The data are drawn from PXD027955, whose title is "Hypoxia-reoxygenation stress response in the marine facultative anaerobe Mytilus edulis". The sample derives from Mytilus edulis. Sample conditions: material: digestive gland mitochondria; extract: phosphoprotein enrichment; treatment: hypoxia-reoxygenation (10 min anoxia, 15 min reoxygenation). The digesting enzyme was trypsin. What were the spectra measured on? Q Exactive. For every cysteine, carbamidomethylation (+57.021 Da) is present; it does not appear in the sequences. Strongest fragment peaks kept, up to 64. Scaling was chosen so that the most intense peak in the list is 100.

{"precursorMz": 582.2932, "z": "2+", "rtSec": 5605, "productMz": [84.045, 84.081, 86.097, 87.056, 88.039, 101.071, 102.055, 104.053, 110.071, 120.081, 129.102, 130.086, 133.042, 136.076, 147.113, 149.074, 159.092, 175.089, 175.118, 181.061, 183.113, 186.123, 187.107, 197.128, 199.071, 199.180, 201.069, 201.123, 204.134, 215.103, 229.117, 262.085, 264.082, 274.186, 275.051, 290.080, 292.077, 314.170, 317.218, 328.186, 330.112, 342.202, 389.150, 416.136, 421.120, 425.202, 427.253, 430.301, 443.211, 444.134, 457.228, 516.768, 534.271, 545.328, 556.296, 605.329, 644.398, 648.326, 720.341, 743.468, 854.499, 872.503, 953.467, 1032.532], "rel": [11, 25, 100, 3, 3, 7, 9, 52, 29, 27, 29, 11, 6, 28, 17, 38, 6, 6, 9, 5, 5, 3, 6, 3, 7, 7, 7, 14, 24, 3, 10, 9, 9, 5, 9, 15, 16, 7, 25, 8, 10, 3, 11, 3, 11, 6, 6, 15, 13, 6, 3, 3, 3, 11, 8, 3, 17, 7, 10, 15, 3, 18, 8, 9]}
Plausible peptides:
1. MCEVVDILGK | almost certain, 99%
Modified residues: only the fixed ones
Elemental formula: C49H86N12O16S2
Theoretical neutral mass: 1162.5726 Da
Mass error: -0.7 ppm
Explained intensity: 67%
Cleavages seen: 9 of 9
Protein match: SCO1 (MEDL_19602, A0A8S3REI6)
Location: 199-208
Fragment matches: 84.045 E-H2O immonium, 84.081 K-NH3 immonium, 86.097 L/I immonium, 88.039 D immonium, 102.055 E immonium, 104.053 M immonium, 129.102 y1-H2O, 130.086 y1-NH3, 133.042 C(cam) immonium, 147.113 y1, 186.123 y2-H2O, 187.107 y2-NH3, 201.123 internal EV-CO, 204.134 y2, 215.103 internal VD, 229.117 internal EV, 262.085 internal CE-CO, 264.082 a2, 290.080 internal CE, 292.077 b2, 314.170 internal VVD, 317.218 y3, 328.186 internal EVV, 342.202 internal DIL, 389.150 internal CEV, 421.120 b3, 427.253 internal VVDI, 430.301 y4, 443.211 internal EVVD, 516.768 y9++, 545.328 y5, 644.398 y6, 743.468 y7, 854.499 y8-H2O, 872.503 y8, 1032.532 y9